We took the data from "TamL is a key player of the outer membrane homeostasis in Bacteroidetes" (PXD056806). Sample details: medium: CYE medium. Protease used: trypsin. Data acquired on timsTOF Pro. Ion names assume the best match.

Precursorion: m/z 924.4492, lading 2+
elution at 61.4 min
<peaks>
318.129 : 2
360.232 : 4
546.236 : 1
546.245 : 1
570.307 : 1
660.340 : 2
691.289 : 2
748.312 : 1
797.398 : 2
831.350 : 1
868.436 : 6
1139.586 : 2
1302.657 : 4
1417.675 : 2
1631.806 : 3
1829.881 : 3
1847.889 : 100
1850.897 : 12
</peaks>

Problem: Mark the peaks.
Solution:
b3	318.129
y3	360.232
b5	546.245
y6	660.340
b6-H2O	691.289
b7-H2O	748.312
y7	797.398
y8	868.436
y11	1139.586
y12	1302.657
y13	1417.675
y15	1631.806
precursor	1847.889

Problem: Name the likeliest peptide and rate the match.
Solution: SETIDYGTIAHNADGKR 0.99

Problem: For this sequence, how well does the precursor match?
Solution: Compared with the calculated m/z (924.4478), the error amounts to +1.6 ppm.